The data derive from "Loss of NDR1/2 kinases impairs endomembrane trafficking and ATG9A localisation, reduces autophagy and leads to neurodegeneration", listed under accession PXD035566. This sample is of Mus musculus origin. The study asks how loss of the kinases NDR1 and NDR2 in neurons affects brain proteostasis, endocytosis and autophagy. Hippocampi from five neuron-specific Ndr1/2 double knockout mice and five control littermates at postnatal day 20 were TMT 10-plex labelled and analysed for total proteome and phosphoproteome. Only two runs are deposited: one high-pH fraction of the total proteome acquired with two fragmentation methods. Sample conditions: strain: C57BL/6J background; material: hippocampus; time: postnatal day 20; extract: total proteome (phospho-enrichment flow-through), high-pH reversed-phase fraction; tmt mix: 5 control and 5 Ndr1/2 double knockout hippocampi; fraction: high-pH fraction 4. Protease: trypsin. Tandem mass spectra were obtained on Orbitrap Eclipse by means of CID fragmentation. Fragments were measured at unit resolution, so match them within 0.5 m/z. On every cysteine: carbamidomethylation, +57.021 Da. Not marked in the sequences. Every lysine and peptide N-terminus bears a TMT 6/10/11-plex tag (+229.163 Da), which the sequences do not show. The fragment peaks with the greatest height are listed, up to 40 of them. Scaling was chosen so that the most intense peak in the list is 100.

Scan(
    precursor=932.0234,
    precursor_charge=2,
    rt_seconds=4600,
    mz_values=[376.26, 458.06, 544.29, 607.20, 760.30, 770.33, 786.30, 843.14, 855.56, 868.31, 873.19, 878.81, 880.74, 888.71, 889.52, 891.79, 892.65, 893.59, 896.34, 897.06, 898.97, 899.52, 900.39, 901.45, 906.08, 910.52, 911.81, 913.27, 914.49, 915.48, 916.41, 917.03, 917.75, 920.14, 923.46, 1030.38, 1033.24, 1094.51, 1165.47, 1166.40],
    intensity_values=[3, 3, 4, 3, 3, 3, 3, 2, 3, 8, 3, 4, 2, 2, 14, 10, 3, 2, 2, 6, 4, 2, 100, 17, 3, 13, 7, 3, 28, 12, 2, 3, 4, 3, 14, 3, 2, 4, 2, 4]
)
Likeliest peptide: GQELIGLM[+15.9949]ANSQK [probable, 90%]
Chemical formula: C74[13C]8H141N19[15N]2O25S; Precursor mass error: -0.8 ppm; Explained intensity: 3%; Backbone bonds with an ion: 3 of 12; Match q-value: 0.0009
Ion assignments: 376.26 y1, 544.29 b3, 770.33 b5